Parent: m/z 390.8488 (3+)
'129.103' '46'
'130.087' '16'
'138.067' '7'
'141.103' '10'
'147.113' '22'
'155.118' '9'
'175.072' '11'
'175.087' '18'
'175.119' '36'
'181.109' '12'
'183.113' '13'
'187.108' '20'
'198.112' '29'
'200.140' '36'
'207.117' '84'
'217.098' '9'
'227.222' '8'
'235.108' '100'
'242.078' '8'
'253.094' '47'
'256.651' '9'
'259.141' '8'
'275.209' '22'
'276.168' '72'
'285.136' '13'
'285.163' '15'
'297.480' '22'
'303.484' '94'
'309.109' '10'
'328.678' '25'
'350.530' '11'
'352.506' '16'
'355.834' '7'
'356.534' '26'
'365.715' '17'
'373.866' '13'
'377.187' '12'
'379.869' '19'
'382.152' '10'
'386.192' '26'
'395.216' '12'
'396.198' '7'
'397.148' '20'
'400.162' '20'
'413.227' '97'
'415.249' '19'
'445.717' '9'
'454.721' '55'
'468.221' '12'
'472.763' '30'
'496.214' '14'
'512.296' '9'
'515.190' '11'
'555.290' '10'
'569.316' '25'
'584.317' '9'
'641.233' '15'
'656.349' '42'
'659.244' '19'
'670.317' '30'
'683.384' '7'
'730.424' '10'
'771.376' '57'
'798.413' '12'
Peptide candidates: {"DFHDSGVHTR": "99%"}
Modifications: none
Molecular formula: C49H71N17O17
Calculated mass: 1169.5214 Da
Error: +2.7 ppm
Share of listed intensity explained: 65%
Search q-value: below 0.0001
Taxon: Danio rerio
Residues the ladder does not order: none
Annotated peaks:
'129.103' '46' ?
'130.087' '16' ?
'138.067' '7' ?
'141.103' '10' ?
'147.113' '22' ?
'155.118' '9' ?
'175.072' '11' ?
'175.087' '18' ?
'175.119' '36' y1
'181.109' '12' ?
'183.113' '13' ?
'187.108' '20' ?
'198.112' '29' y3-H2O^2+
'200.140' '36' ?
'207.117' '84' y3^2+
'217.098' '9' ?
'227.222' '8' ?
'235.108' '100' a2
'242.078' '8' ?
'253.094' '47' int. HD
'256.651' '9' y4^2+
'259.141' '8' y2-NH3
'275.209' '22' ?
'276.168' '72' y2
'285.136' '13' int. FH
'285.163' '15' y5^2+
'297.480' '22' ?
'303.484' '94' y8^3+
'309.109' '10' ?
'328.678' '25' y6^2+
'350.530' '11' ?
'352.506' '16' y9^3+
'355.834' '7' ?
'356.534' '26' ?
'365.715' '17' ?
'373.866' '13' ?
'377.187' '12' y7-H2O^2+
'379.869' '19' ?
'382.152' '10' b3-H2O
'386.192' '26' y7^2+
'395.216' '12' y3-H2O
'396.198' '7' y3-NH3
'397.148' '20' int. HDSG
'400.162' '20' b3
'413.227' '97' y3
'415.249' '19' ?
'445.717' '9' y8-H2O^2+
'454.721' '55' y8^2+
'468.221' '12' ?
'472.763' '30' ?
'496.214' '14' ?
'512.296' '9' y4
'515.190' '11' b4
'555.290' '10' ?
'569.316' '25' y5
'584.317' '9' ?
'641.233' '15' b6-H2O
'656.349' '42' y6
'659.244' '19' b6
'670.317' '30' ?
'683.384' '7' ?
'730.424' '10' ?
'771.376' '57' y7
'798.413' '12' ?

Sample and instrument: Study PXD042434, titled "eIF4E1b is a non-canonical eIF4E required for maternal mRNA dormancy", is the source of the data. The sample was sourced from Danio rerio. Digestion enzyme: trypsin. MS2 fragmentation method: HCD.